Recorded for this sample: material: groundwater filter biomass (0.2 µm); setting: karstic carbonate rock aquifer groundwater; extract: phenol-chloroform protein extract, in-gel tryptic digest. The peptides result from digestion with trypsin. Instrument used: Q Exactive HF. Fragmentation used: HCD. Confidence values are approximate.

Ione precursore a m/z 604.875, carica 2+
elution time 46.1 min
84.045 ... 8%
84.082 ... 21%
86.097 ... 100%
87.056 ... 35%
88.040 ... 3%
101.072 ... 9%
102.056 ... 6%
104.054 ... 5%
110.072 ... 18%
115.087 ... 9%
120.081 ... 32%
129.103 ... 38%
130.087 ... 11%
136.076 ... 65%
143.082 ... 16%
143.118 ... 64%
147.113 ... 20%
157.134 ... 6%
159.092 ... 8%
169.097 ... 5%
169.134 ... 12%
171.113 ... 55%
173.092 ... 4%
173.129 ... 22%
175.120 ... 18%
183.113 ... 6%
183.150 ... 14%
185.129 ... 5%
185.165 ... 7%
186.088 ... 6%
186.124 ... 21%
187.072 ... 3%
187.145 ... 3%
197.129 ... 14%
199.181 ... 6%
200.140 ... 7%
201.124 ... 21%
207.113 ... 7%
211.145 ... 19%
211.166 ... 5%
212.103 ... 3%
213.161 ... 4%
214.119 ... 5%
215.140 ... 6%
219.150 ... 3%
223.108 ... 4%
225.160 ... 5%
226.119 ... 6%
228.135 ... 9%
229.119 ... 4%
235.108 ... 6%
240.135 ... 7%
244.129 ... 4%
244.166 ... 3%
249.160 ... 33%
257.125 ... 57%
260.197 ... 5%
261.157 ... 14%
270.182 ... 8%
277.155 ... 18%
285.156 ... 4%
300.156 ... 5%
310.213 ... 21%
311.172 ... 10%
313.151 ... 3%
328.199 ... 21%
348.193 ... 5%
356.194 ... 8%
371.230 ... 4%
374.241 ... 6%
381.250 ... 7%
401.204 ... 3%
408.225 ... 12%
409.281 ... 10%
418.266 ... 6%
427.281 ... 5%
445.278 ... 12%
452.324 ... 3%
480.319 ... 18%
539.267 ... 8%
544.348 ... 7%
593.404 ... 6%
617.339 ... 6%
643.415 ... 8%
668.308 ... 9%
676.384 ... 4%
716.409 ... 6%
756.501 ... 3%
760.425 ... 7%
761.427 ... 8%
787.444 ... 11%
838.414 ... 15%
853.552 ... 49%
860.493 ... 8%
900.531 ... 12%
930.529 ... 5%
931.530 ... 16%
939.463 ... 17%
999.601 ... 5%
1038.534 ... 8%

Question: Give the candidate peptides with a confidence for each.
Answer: AANVPIVVALNK
Reliability: very high

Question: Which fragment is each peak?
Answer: Imm-L/I 86.097, b3 257.125, y8 853.552, y1-H2O 129.103, Imm-N 87.056, Imm-K-NH3 84.082, int(VPI) 310.213, a4 328.199, y1 147.113, int(PIVVA) 480.319, b2 143.082, y2 261.157, y4 445.278, y1-NH3 130.087, int(NVP) 311.172, int(VPIV) 409.281, a2 115.087, int(VVA) 270.182, y6 643.415, b4 356.194, y5 544.348, y3 374.241, int(PIVVAL) 593.404, y8^2 427.281, y2-NH3 244.129, int(ANV) 285.156, y7 756.501

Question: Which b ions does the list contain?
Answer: b2, b3 and b4.